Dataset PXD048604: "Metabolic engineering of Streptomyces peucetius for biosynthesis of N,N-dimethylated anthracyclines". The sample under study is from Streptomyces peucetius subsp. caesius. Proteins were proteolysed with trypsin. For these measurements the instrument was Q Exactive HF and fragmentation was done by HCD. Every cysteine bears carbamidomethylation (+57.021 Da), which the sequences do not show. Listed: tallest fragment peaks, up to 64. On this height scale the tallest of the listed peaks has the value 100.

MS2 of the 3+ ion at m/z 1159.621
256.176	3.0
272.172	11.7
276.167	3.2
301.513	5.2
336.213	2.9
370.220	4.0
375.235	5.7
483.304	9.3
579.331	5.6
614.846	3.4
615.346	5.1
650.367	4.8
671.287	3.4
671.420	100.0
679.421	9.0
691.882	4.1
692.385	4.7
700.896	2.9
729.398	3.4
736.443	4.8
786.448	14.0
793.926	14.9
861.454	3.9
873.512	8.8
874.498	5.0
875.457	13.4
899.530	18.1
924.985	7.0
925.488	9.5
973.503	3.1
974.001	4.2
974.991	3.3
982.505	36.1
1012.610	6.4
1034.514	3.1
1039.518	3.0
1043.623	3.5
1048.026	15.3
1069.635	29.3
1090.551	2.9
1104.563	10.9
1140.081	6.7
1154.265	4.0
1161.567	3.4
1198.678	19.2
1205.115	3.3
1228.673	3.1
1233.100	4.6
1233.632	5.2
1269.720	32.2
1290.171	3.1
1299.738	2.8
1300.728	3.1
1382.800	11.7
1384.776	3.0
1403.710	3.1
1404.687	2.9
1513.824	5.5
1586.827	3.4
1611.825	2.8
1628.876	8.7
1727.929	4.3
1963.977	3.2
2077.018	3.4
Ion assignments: [(276.167, "y2"), (375.235, "y3"), (671.420, "y6"), (336.213, "y6++"), (786.448, "y7"), (899.530, "y8"), (1012.610, "y9"), (1069.635, "y10"), (1198.678, "y11"), (1269.720, "y12"), (1382.800, "y13"), (1513.824, "y14"), (1628.876, "y15"), (1727.929, "y16"), (256.176, "b2"), (370.220, "b3"), (483.304, "b4"), (679.421, "b6"), (736.443, "b7"), (873.512, "b8"), (1043.623, "b10"), (579.331, "b11++"), (1228.673, "b12"), (614.846, "b12++"), (1299.738, "b13"), (650.367, "b13++"), (700.896, "b14++"), (729.398, "b15++"), (1586.827, "b16"), (793.926, "b16++"), (875.457, "b17++"), (924.985, "b18++"), (1963.977, "b19"), (982.505, "b19++"), (1048.026, "b20++"), (1104.563, "b21++"), (1140.081, "b22++"), (1233.100, "b24++"), (1403.710, "b27++"), (1611.825, "y15-NH3"), (691.882, "b14-H2O++"), (692.385, "b14-NH3++"), (973.503, "b19-H2O++"), (974.001, "b19-NH3++"), (2077.018, "b20-H2O"), (1039.518, "b20-NH3++"), (615.346, "b12++ isotope"), (925.488, "b18++ isotope")]
Plausible peptides:
- VRNLPVGHGLNAATGEYVDMIAEGIIDPAKVTR: 99%
Mods: none
Elemental formula: C152H250N44O47S
Theoretical neutral mass: 3475.8246 Da
Share of listed intensity explained: 88%
Protein: Chaperonin GroEL (groL, A0ABY6I7C9)
Residues: 466-498